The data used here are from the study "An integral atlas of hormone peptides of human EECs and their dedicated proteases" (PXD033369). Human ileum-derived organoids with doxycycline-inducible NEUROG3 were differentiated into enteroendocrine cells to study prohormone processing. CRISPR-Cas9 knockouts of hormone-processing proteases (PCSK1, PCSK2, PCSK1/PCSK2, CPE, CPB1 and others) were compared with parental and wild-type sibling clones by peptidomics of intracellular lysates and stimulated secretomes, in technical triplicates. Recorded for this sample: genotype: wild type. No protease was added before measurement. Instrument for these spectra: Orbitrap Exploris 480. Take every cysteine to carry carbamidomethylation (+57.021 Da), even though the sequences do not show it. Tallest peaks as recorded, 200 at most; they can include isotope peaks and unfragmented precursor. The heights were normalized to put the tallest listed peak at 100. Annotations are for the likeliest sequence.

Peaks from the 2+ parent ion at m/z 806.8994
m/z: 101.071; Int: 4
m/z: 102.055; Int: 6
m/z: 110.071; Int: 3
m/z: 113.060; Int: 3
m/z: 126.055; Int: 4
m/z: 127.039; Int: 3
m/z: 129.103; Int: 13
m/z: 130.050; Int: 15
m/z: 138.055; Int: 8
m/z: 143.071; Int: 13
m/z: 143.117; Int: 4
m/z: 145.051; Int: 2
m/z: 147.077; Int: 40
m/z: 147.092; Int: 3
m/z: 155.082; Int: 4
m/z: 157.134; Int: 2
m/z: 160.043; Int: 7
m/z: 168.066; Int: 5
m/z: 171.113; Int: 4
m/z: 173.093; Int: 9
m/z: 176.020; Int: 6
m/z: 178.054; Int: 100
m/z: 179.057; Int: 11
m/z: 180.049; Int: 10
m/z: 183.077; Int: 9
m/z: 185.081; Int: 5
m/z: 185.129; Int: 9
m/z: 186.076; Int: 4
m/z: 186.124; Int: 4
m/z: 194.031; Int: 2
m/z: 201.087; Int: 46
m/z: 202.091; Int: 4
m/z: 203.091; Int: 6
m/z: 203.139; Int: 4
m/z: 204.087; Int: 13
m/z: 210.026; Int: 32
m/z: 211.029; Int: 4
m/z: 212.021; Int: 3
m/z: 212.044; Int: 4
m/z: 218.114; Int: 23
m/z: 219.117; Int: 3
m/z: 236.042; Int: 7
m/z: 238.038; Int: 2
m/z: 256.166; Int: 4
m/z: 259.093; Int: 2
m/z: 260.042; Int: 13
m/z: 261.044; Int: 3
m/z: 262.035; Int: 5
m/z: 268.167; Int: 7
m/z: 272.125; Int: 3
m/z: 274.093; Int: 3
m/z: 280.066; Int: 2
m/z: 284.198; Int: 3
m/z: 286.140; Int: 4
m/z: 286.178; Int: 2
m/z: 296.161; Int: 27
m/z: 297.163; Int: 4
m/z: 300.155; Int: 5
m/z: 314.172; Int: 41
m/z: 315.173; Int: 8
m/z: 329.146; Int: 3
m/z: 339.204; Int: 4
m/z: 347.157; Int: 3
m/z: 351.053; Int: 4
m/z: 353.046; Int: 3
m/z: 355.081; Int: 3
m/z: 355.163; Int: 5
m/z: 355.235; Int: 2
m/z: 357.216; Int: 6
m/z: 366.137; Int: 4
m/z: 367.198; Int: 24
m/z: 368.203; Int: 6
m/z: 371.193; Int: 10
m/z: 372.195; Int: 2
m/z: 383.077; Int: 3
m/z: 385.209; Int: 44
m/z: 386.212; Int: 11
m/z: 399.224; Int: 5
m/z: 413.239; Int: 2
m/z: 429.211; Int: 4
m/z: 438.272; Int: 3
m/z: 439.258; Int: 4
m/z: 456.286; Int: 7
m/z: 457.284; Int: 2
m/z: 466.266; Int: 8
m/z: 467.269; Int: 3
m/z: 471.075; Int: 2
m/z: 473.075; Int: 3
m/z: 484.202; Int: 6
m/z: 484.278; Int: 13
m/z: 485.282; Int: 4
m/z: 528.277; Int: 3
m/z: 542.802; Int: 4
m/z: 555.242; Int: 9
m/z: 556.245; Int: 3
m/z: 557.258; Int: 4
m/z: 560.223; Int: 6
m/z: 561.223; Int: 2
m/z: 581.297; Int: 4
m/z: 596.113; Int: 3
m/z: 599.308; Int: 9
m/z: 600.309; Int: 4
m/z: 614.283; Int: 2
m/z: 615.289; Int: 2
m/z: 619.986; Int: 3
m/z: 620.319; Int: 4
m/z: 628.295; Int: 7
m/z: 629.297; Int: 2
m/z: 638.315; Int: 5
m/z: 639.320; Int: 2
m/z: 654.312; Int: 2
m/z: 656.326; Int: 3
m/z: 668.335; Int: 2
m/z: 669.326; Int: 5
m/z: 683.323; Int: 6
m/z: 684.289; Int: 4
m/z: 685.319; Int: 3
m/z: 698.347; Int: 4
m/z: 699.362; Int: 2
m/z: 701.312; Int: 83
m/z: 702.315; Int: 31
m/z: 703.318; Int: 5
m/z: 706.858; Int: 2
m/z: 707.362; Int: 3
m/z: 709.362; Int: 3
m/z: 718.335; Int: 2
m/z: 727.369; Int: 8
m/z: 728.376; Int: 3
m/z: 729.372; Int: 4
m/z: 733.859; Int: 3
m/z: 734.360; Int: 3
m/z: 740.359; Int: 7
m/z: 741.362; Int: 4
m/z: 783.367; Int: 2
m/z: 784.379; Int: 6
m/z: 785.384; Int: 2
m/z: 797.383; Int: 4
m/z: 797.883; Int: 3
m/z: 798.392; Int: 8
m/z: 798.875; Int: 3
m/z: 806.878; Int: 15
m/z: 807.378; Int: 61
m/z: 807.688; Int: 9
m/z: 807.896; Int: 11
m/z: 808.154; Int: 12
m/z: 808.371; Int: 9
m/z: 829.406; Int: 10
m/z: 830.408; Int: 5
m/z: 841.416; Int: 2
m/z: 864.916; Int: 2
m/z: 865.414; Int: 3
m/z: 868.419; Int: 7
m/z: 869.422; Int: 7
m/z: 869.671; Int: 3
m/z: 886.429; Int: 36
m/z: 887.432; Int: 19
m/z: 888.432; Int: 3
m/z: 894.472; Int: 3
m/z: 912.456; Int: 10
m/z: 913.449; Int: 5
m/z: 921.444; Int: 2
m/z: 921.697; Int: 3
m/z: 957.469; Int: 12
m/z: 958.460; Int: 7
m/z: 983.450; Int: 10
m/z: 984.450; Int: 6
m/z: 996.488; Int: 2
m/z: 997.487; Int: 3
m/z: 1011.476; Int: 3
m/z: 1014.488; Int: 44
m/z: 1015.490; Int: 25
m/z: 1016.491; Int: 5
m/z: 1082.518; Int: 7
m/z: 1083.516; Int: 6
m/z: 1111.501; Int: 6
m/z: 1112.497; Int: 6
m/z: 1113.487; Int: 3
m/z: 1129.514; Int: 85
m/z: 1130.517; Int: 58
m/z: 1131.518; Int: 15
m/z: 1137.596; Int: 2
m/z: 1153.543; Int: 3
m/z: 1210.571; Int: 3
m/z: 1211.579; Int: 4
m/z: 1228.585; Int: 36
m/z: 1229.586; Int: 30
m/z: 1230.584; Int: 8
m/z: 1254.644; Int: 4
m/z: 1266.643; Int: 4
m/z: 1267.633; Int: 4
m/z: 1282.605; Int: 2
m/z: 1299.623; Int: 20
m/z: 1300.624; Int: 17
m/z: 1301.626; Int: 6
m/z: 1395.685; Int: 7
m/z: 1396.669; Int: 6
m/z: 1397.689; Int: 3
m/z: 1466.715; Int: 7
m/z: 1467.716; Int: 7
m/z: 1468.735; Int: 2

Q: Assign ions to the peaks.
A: imm. Q 101.071, a1 102.055, y1-NH3 130.050, internal AV-CO 143.117, y1 147.077, internal PG 155.082, internal AL-CO 157.134, internal AV 171.113, a2 173.093, b2-H2O 183.077, internal AL 185.129, internal GK 186.124, b2 201.087, b2 isotope 202.091, y2 218.114, y2 isotope 219.117, internal ALA 256.166, internal EE 259.093, internal VDG 272.125, internal LAV 284.198, internal AVD 286.140, a3 286.178, b3-H2O 296.161, b3-H2O isotope 297.163, b3 314.172, b3 isotope 315.173, y3-H2O 329.146, y3 347.157, internal PGAE 355.163, internal ALAV 355.235, a4 357.216, b4-H2O 367.198, b4-H2O isotope 368.203, b4 385.209, b4 isotope 386.212, internal LAVD 399.224, a5 456.286, b5-H2O 466.266, b5-H2O isotope 467.269, internal PGAEE 484.202, b5 484.278, b5 isotope 485.282, internal PGAEEA 555.242, internal PGAEEA isotope 556.245, b6-H2O 581.297, b6 599.308, b6 isotope 600.309, b7-H2O 638.315, b7-H2O isotope 639.320, b7 656.326, y7-NH3 684.289, b15²⁺ 698.347, y7 701.312, y7 isotope 702.315, y7 2nd isotope 703.318, y15²⁺ 706.858, y15²⁺ isotope 707.362, b8 727.369, b8 isotope 728.376, b16²⁺ 733.859, b16²⁺ isotope 734.360, b9 784.379, b9 isotope 785.384, y8 829.406, y8 isotope 830.408, y9-H2O 868.419, y9-H2O isotope 869.422, y9 886.429, y9 isotope 887.432, y9 2nd isotope 888.432, b10-H2O 894.472, y10 957.469, y11 1014.488, y11 isotope 1015.490, y11 2nd isotope 1016.491, y12-H2O 1111.501, y12-NH3 1112.497, y12 1129.514, y12 isotope 1130.517, y12 2nd isotope 1131.518, b13 1137.596, y13-H2O 1210.571, y13-H2O isotope 1211.579, y13 1228.585, y13 isotope 1229.586, y13 2nd isotope 1230.584, b14 1266.643, y14-NH3 1282.605, y14 1299.623, y14 isotope 1300.624, y14 2nd isotope 1301.626, b15 1395.685, b16 1466.715, b16 isotope 1467.716

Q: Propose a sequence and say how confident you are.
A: EALAVDGAGKPGAEEAQ
Match confidence: 99%